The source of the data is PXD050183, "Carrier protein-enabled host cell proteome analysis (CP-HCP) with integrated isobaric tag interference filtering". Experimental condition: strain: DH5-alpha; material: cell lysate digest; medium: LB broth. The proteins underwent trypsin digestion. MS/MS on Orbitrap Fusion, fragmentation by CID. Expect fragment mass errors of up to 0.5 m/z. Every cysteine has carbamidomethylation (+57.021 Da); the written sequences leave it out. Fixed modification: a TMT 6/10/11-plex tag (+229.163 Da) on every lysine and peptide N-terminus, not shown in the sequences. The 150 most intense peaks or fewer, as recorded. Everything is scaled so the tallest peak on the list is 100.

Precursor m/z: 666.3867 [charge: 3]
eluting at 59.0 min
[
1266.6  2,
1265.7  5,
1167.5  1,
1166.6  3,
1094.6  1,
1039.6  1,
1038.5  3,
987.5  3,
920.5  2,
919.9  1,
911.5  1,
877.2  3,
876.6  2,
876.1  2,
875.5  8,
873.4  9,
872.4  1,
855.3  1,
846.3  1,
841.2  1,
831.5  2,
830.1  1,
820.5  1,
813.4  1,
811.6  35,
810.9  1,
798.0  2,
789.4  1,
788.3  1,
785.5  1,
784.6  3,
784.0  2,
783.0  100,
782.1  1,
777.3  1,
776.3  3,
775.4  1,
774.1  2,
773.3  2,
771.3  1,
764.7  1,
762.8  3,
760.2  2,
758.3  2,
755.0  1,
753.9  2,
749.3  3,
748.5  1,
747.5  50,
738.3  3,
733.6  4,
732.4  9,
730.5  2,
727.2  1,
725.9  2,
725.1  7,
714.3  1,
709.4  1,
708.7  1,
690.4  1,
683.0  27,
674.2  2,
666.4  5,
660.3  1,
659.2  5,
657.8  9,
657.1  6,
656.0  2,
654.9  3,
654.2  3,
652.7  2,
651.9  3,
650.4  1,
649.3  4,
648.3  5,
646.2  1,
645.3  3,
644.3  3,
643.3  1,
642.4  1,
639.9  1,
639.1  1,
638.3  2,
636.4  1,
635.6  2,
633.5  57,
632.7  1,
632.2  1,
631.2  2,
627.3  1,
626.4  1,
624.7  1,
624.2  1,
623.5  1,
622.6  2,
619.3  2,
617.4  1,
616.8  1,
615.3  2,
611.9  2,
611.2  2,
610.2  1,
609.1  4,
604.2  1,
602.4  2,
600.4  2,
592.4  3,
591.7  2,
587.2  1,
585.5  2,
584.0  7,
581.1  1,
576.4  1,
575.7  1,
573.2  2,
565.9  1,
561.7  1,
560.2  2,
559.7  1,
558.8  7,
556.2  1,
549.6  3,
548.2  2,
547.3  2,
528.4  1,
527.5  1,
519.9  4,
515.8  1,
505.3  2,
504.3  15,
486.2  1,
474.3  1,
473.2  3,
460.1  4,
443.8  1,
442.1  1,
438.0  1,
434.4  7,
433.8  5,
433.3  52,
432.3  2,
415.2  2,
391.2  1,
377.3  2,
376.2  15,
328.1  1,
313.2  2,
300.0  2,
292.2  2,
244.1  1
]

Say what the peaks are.
376.2 y1
433.3 y2
504.3 y3
732.4 y5
831.5 y6
776.3 b6
875.5 b7
1038.5 b8
519.9 b8^2+
1166.6 b9
1265.7 b10
683.0 b11^2+
783.0 b13^2+
811.6 b14^2+
633.5 b10^2+ or y4
377.3 y1 iso1
733.6 y5 iso1
777.3 b6 iso1
1039.6 b8 iso1
1167.5 b9 iso1
1266.6 b10 iso1

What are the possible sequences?
1) TSSTGLVYQVVEAGK: firm, 99%

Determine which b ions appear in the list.
b6, b7, b8, b9, b10, b11, b13 and b14.

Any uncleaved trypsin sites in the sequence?
No.